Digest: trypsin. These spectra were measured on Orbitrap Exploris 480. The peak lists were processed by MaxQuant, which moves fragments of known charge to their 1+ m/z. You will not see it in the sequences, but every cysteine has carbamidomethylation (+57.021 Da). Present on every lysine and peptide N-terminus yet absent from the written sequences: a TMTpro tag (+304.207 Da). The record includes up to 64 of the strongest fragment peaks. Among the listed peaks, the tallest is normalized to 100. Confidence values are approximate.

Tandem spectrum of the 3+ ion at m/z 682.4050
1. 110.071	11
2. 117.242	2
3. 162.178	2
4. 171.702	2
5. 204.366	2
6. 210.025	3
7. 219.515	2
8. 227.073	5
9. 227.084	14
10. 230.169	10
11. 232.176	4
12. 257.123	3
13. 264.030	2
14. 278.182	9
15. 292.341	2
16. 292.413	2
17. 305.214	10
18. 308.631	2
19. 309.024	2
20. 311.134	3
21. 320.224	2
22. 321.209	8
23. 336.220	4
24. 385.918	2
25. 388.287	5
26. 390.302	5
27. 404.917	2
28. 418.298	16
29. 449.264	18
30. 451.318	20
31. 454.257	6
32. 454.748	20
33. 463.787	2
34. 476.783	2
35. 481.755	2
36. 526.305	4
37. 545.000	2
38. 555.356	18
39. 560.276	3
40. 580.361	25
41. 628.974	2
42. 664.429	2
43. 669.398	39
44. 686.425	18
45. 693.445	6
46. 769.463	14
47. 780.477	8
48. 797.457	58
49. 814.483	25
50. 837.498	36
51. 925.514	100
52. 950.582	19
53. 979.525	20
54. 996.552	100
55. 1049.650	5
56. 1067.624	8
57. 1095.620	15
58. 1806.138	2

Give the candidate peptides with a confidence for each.
* LHNQQAVIGSIEK	99%

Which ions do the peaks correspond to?
110.071 (immonium H), 257.123 (int QQ), 278.182 (b2++), 305.214 (intact tag), 390.302 (a1+), 418.298 (b1+), 451.318 (y1+), 454.257 (b5-H2O++), 454.748 (b5-NH3++), 555.356 (b2+), 580.361 (y2+), 669.398 (b3+), 693.445 (y3+), 769.463 (a4+), 780.477 (y4+), 797.457 (b4+), 837.498 (y5+), 925.514 (b5+), 950.582 (y6+), 979.525 (b6-NH3+), 996.552 (b6+), 1049.650 (y7+), 1067.624 (a7+), 1095.620 (b7+)

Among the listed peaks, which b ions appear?
b1, b2, b3, b4, b5, b6 and b7.